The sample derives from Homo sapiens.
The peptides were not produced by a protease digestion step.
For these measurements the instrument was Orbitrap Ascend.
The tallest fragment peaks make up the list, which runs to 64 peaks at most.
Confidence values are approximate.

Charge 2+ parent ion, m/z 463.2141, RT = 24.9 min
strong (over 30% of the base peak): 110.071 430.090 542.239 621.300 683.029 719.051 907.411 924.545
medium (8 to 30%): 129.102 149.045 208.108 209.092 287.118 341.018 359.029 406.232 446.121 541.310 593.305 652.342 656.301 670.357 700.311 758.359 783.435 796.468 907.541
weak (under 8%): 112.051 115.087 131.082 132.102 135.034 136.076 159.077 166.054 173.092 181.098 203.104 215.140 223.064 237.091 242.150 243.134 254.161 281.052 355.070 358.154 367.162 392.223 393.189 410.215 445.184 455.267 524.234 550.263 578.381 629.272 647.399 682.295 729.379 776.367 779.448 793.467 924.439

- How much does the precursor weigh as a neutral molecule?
  Neutral mass = 2 × (m/z − 1.00728) = 924.414 Da.

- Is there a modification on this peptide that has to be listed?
  No, none.

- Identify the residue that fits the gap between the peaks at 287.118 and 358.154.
  A gap of 71.036 fits alanine (A), residue mass 71.037.

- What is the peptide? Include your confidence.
  QPASPSAHM
Assignment confidence: secure, 99%

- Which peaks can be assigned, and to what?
  immonium H (110.071), b2-H2O (208.108), b2-NH3 (209.092), y2 (287.118), y3 (358.154), b4-NH3 (367.162), internal-PSAH (393.189), y4 (445.184), y5-H2O (524.234), y5 (542.239), b6-H2O (550.263), b7-H2O (621.300), y6 (629.272), y7-H2O (682.295), y7 (700.311), b8-H2O (758.359), b8 (776.367)

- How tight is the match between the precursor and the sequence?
  Referenced to the computed m/z of 463.2135, the error is +1.4 ppm.

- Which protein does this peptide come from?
  Transcription cofactor vestigial-like protein 4 (VGLL4, Q14135), residues 271 to 279.

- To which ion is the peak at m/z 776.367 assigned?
  The ion b8 gives the peak at m/z 776.367; it corresponds to the first 8 residues (QPASPSAH), charge 1+.

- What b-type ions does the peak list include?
  b8.